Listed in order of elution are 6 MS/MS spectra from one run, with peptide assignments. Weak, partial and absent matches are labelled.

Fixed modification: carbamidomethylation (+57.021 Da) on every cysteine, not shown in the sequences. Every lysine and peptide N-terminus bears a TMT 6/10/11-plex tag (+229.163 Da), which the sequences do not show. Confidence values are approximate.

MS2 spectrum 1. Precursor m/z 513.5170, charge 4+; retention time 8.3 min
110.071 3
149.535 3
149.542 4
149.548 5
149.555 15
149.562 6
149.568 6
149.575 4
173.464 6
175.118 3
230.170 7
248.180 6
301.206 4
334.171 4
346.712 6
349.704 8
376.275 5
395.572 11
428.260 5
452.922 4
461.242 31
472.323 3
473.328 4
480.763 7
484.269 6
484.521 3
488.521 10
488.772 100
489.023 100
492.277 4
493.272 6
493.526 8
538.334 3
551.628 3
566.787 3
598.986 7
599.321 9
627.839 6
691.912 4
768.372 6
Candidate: no reliable match

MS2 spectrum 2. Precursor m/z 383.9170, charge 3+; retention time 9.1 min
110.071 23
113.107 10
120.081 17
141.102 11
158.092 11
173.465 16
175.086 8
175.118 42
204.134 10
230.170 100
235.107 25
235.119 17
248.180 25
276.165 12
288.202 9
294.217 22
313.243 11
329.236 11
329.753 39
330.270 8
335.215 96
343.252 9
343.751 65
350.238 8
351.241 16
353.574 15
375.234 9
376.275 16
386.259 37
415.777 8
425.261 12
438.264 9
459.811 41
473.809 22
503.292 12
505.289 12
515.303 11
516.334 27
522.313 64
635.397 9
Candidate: no reliable match

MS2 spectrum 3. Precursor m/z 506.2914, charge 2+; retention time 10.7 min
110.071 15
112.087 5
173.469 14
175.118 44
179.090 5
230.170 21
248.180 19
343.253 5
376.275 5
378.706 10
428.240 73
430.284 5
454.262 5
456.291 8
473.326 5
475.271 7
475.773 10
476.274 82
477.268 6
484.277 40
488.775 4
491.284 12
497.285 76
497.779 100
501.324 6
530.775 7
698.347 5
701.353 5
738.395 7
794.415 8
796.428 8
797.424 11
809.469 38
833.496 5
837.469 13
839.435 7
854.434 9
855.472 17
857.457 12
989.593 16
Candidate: unidentified

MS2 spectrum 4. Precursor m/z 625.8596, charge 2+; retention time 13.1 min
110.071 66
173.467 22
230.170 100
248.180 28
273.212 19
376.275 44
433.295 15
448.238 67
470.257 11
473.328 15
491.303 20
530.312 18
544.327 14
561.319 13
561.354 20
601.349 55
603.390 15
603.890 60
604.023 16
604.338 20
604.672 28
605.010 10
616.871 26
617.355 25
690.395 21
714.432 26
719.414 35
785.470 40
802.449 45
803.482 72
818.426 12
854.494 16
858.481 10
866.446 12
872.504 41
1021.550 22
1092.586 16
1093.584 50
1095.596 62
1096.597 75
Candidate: no peptide assigned

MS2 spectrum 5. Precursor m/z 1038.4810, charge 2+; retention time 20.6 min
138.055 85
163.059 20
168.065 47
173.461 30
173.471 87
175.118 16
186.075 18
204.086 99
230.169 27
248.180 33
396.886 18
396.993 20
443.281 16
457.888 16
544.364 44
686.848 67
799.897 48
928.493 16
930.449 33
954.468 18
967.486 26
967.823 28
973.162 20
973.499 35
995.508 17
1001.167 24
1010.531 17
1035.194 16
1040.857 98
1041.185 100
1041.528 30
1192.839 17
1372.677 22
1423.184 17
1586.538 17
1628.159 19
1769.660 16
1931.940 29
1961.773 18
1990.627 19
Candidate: not identified

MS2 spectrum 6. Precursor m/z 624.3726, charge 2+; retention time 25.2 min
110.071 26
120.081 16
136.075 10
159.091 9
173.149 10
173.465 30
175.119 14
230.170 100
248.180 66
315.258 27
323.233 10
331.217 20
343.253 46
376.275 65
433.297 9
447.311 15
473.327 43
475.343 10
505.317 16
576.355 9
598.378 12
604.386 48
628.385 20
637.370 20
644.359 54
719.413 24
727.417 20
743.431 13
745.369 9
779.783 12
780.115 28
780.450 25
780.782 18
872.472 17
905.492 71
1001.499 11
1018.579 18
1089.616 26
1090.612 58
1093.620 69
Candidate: LGM[+15.9949]PVEK - tentative
Fragment assignments: y1 = 376.275 | y2 = 505.317 | y3 = 604.386 | y6 = 905.492 | b1 = 343.253 | b4 = 644.359 | b5 = 743.431 | b6 = 872.472 | a1 = 315.258 | whole tag = 230.170

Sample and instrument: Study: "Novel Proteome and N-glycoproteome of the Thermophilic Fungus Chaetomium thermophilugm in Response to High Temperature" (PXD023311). Species sampled: Thermochaetoides thermophila. Conditions of this sample: strain: CGMCC 3.17990; material: mycelium; medium: CCM medium; time: 3 days growth; temperature: 30, 50 and 55 °C mixed in one TMT set; fraction: 1. Enzyme used for proteolysis: trypsin. Instrument: Q Exactive Plus, HCD.